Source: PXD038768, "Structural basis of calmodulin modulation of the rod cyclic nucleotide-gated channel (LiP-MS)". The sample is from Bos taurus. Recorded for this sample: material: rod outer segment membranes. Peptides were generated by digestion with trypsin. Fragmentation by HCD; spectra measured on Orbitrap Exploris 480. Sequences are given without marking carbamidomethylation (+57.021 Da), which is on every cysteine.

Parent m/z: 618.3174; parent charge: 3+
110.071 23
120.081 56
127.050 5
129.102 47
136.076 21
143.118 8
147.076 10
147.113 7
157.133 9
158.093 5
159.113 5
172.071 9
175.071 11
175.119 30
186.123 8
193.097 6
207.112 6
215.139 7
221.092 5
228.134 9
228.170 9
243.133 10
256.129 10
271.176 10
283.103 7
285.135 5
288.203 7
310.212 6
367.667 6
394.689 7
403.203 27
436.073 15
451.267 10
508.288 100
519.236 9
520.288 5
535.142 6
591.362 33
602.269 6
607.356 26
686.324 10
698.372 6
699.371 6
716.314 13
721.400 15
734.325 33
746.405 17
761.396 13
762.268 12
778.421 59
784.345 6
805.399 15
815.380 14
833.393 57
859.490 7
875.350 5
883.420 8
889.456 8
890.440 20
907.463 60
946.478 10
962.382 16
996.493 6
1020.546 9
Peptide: FSFHTNVLEGNVGYLR
Match confidence: 99%
Error: +1.9 ppm | Intensity explained: 66% | Backbone bonds with an ion: 11 of 15 | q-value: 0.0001 | Taxon: Bos taurus | Neutral mass: 1851.930 Da | Stretches of unproven order: F1-H4, T5-N6
Peaks accounted for:
ion	m/z
immonium H	110.071
immonium F	120.081
immonium Y	136.076
y1-NH3	158.093
internal-GN	172.071
y1	175.119
internal-GY-CO	193.097
a2	207.112
internal-LE-CO	215.139
internal-GY	221.092
internal-LE	243.133
y2-NH3	271.176
internal-FH	285.135
y2	288.203
b6++	367.667
y3	451.267
y4	508.288
b4	519.236
b5-H2O	602.269
y5	607.356
b6-H2O	716.314
y6	721.400
b6	734.325
y7-NH3	761.396
y7	778.421
a7	805.399
b7-H2O	815.380
b7	833.393
y8-H2O	889.456
y8-NH3	890.440
y8	907.463
b8	946.478
y9	1020.546